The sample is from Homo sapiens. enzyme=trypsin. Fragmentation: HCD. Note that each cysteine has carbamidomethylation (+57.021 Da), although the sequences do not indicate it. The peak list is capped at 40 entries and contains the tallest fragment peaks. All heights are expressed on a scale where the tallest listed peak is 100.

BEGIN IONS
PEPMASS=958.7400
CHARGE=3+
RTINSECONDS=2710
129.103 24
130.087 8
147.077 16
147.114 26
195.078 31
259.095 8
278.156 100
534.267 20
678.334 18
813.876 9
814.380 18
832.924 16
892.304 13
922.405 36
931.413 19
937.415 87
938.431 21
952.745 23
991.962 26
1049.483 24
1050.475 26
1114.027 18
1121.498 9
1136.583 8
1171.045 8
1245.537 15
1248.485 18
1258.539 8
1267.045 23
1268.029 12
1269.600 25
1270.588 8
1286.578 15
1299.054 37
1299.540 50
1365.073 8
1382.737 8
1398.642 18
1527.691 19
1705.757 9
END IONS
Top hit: (carb)-Q(deam)MDDDKDGGIEVEESDEFIREDMK, probability 90%
PTMs: carbamylation on the N-terminus and deamidation on Q1
Formula: C116H180N30O51S2
Precursor error: +4.4 ppm
Cleavages seen: 11 of 23
From protein: Stromal interaction molecule 2 (STIM2, Q9P246)
Position in protein: 78-101
Species: Homo sapiens
Explained peaks: y2 at 278.156; b22(2+) at 1299.054; y17(2+) at 991.962; y1 at 147.114; y10 at 1269.600; y1-H2O at 129.103; y18(2+) at 1049.483; p-H2O(3+) at 952.745; y8(2+) at 534.267; y12 at 1527.691; y5 at 678.334; b11 at 1248.485; y11 at 1398.642; b7 at 892.304; y13(2+) at 813.876; y20(2+) at 1171.045; y1-NH3 at 130.087; internal EE at 259.095